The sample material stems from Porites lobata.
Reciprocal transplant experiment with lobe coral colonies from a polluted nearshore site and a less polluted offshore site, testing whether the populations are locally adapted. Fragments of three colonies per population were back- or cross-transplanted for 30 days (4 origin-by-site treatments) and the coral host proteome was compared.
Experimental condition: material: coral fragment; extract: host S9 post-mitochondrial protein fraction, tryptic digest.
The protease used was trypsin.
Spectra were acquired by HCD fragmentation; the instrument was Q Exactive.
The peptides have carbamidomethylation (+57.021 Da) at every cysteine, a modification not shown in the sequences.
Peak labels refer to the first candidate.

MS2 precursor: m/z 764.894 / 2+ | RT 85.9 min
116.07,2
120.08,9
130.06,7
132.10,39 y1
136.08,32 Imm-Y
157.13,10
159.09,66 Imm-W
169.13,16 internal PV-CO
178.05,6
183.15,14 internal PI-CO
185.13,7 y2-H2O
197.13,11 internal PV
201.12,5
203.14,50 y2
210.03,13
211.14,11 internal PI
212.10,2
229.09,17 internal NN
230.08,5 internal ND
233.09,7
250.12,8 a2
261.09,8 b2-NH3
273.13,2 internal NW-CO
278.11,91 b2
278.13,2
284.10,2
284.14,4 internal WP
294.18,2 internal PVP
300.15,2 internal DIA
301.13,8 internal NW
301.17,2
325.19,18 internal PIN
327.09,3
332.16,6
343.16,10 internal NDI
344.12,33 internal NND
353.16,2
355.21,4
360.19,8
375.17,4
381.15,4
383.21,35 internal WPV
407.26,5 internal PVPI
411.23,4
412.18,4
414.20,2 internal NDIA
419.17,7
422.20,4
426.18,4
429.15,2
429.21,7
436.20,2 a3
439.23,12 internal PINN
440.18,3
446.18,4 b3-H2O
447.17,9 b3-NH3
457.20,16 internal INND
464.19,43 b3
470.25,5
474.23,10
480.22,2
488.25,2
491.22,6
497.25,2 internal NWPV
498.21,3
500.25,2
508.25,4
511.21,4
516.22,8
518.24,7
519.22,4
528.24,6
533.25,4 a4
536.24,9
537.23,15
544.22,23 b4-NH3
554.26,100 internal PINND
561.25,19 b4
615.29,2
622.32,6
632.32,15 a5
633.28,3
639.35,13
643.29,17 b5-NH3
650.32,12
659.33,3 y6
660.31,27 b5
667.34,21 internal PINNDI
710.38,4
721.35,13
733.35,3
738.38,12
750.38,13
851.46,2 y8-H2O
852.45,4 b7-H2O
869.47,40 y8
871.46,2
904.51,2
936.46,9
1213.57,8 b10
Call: YNWPVPINNDIAL
Confidence: near certain, 99%
Not ruled out: none
Mods: none
Calculated monoisotopic mass: 1527.7722 Da
Explained intensity: 73%
Backbone bonds with an ion: 8 of 12
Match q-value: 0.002
Taxon: Porites lobata
Peptide ends: one end was not made by the enzyme
Stretches of unproven order: Y1-N2, P6-I7, N8-D10